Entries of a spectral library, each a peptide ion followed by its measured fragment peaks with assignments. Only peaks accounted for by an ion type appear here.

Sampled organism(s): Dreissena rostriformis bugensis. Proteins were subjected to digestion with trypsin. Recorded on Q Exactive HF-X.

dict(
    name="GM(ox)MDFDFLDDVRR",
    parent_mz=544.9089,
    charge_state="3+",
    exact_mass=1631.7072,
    data=[
    (104.053,15,"Imm-M"),
    (120.081,79,"Imm-F"),
    (141.066,38,"b2-CH4SO+"),
    (175.119,59,"y1+"),
    (205.064,62,"b2+"),
    (215.648,50,"y3++"),
    (235.107,31,"DF-CO internal"),
    (247.075,20,"MD internal"),
    (263.104,29,"DF internal"),
    (273.161,31,"y4++"),
    (378.131,20,"DFD internal"),
    (387.216,10,"y6++"),
    (413.263,10,"y3-NH3+"),
    (430.289,22,"y3+"),
    (460.751,100,"y7++"),
    (509.172,10,"MDFD internal"),
    (518.263,25,"y8++"),
    (523.578,11,"p-CH4SO+++"),
    (523.911,18,"p-CH4SO+++ iso1"),
    (528.286,12,"y4-NH3+"),
    (591.797,78,"y9++"),
    (643.314,22,"y5-NH3+"),
    (649.318,28,"y10++"),
    (660.348,10,"y5+"),
    (714.832,62,"y11++"),
    (756.400,16,"y6-NH3+")
]
)
Match probability: 99%

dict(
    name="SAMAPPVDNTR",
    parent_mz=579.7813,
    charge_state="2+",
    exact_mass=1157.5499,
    data=[
    (104.053,48,"Imm-M"),
    (159.077,16,"b2+"),
    (175.119,36,"y1+"),
    (290.117,32,"b3+"),
    (351.182,16,"y6++"),
    (390.208,15,"y3+"),
    (399.709,62,"y7++"),
    (701.360,41,"y6+"),
    (798.410,100,"y7+"),
    (869.447,14,"y8+")
]
)
Match probability: 99%

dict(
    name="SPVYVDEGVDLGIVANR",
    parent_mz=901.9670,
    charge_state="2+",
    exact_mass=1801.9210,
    data=[
    (136.076,51,"Imm-Y"),
    (157.098,31,"a2+"),
    (169.134,20,"PV-CO internal"),
    (175.119,36,"y1+"),
    (185.093,57,"b2+"),
    (197.129,23,"PV internal"),
    (263.141,16,"VY internal"),
    (266.152,22,"b3-H2O+"),
    (284.161,100,"b3+"),
    (360.195,42,"y3+"),
    (419.229,34,"a4+"),
    (447.226,66,"b4+"),
    (459.269,26,"y4+"),
    (629.378,31,"y6+"),
    (742.455,61,"y7+"),
    (857.488,40,"y8+"),
    (1013.577,58,"y10+"),
    (1356.706,69,"y13+"),
    (1519.774,43,"y14+")
]
)
Match probability: 95%